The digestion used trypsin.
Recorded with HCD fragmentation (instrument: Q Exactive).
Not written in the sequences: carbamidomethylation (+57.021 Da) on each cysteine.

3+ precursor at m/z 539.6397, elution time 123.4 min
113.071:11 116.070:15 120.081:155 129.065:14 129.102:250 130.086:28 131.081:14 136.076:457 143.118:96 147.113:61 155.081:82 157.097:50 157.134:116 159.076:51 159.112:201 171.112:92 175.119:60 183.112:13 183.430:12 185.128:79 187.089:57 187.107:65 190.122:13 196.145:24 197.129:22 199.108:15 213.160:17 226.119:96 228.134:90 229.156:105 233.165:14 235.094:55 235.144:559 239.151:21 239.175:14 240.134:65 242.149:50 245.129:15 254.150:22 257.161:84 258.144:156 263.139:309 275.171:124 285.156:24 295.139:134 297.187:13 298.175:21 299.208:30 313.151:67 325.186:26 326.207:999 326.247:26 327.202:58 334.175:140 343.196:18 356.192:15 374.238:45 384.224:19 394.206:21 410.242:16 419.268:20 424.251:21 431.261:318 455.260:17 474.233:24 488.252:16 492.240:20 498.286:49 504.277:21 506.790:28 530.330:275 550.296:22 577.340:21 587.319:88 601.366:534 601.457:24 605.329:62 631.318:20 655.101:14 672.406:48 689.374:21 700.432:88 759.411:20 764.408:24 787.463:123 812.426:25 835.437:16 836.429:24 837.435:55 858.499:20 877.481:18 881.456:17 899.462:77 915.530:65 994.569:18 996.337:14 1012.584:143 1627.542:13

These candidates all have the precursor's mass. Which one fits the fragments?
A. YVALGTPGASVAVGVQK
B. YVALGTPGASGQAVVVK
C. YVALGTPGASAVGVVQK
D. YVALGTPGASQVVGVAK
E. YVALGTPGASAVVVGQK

YVALGTPGASVAVGVQK, option A. b and y ions that find a matching peak: 17 for A, 12 for B, 15 for C, 14 for D and 15 for E.

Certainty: 99%
Identified fragments: 129.065 = int GA; 129.102 = y1-H2O; 130.086 = y1-NH3; 131.081 = int GT-CO; 136.076 = immonium Y; 143.118 = int VA-CO; 147.113 = y1; 155.081 = int PG; 157.097 = int VG; 157.134 = int AL-CO; 159.076 = int GT; 159.112 = int SV-CO; 171.112 = int VA; 185.128 = int AL; 187.107 = int SV; 199.108 = int TP; 226.119 = int PGA; 228.134 = int VQ; 235.144 = a2; 242.149 = int ALG; 245.129 = b2-H2O; 257.161 = y2-H2O; 258.144 = y2-NH3; 263.139 = b2; 275.171 = y2; 285.156 = int GVQ; 313.151 = int GTPG; 327.202 = int VAVG; 334.175 = b3; 343.196 = int ALGT; 374.238 = y3; 384.224 = int VGVQ; 431.261 = y4; 498.286 = y11-NH3^2; 504.277 = b5; 506.790 = y11^2; 530.330 = y5; 587.319 = b6-H2O; 601.366 = y6; 605.329 = b6; 700.432 = y7; 759.411 = b8; 787.463 = y8; 812.426 = b9-H2O; 858.499 = y9; 899.462 = b10-H2O; 915.530 = y10; 994.569 = y11-H2O; 1012.584 = y11